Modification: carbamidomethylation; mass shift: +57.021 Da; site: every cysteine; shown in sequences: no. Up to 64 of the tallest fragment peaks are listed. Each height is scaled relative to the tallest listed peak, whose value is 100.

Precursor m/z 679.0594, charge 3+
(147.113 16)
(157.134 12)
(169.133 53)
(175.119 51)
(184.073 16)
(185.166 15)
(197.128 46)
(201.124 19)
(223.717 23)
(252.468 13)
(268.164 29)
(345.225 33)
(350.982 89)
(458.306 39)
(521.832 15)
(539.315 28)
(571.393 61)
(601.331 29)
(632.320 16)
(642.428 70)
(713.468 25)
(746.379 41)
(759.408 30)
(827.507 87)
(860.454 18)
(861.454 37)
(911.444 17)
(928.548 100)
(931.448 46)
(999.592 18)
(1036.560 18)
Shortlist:
  GVPVATVAINNATNAALLAVR (confidence 90%)
Modifications: none | Molecular formula: C89H155N27O27 | Calculated mass: 2034.1586 Da | Share of listed intensity explained: 61% | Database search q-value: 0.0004
Explained peaks: y9 at 928.548, y8 at 827.507, y6 at 642.428, y5 at 571.393, int(VP-CO) at 169.133, y1 at 175.119, int(VP) at 197.128, y4 at 458.306, y3 at 345.225, int(PVA) at 268.164, int(PVATVA) at 539.315, y7 at 713.468, int(TV) at 201.124, y10 at 999.592, b11 at 1036.560

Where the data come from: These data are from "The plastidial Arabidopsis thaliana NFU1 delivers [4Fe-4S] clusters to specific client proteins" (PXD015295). Derived from Arabidopsis thaliana. Sample details: material: seedlings; time: 14 days; extract: anti-GFP co-immunoprecipitate. Cleavage enzyme: trypsin. MS instrument: Q Exactive. Note that fragments of known charge are reported as if singly charged.